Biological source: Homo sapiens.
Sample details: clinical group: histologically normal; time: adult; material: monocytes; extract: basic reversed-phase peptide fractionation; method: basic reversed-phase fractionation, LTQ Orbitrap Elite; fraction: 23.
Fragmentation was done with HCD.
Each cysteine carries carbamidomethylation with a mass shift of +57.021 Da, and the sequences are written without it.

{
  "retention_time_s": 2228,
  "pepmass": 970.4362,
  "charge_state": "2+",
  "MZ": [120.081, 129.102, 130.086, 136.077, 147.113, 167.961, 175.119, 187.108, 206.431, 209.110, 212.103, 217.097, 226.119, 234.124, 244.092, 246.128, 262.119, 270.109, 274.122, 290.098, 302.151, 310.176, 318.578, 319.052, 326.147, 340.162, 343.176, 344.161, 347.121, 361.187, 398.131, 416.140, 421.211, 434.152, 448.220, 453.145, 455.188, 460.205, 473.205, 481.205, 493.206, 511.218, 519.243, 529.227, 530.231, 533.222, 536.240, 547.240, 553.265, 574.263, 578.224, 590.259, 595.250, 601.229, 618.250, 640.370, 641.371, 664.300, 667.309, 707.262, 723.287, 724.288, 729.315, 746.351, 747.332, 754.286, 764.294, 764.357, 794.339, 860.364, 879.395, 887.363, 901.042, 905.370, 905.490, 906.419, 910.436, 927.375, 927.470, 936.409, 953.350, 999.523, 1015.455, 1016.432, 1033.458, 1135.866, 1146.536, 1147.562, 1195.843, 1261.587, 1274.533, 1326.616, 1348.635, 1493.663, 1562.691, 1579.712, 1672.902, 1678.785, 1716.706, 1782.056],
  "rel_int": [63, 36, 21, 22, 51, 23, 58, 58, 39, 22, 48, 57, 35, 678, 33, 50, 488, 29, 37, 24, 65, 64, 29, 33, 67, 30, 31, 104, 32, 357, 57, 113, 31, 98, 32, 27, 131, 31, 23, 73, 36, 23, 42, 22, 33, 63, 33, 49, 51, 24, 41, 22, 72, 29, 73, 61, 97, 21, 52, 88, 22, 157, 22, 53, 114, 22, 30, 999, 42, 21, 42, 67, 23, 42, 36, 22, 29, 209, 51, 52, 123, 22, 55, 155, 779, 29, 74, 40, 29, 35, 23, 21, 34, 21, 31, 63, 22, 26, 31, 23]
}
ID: NFVSGSSDIPGDPNNEYK
Confidence: 99%
Mass error: -0.9 ppm
Matched intensity: 67%
Protein: Sterile alpha motif domain-containing protein 9 (SAMD9, Q5K651)
Residues: 1230-1247
Organism: Homo sapiens
Residues the ladder does not order: N1-F2, G5-S7, N15-E16
Labelled peaks: 120.081 = imm(F), 129.102 = y1-H2O+, 130.086 = y1-NH3+, 136.077 = imm(Y), 147.113 = y1+, 187.108 = int(VS), 212.103 = int(PN), 234.124 = a2+, 244.092 = int(NE), 262.119 = b2+, 270.109 = int(PGD), 290.098 = int(SSD), 310.176 = y2+, 326.147 = int(PNN), 343.176 = b3-H2O+, 344.161 = b3-NH3+, 347.121 = int(GSSD), 361.187 = b3+, 421.211 = y3-H2O+, 448.220 = b4+, 455.188 = int(PNNE), 481.205 = int(PGDPN), 536.240 = y4-NH3+, 553.265 = y4+, 574.263 = b6-H2O+, 595.250 = int(PGDPNN), 618.250 = int(PNNEY), 667.309 = y5+, 746.351 = y6-H2O+, 747.332 = y6-NH3+, 764.357 = y6+, 794.339 = b8+, 879.395 = y7+, 936.409 = y8+, 1015.455 = y9-H2O+, 1016.432 = y9-NH3+, 1033.458 = y9+, 1146.536 = y10+, 1261.587 = y11+, 1562.691 = y15-NH3+, 1579.712 = y15+, 1678.785 = y16+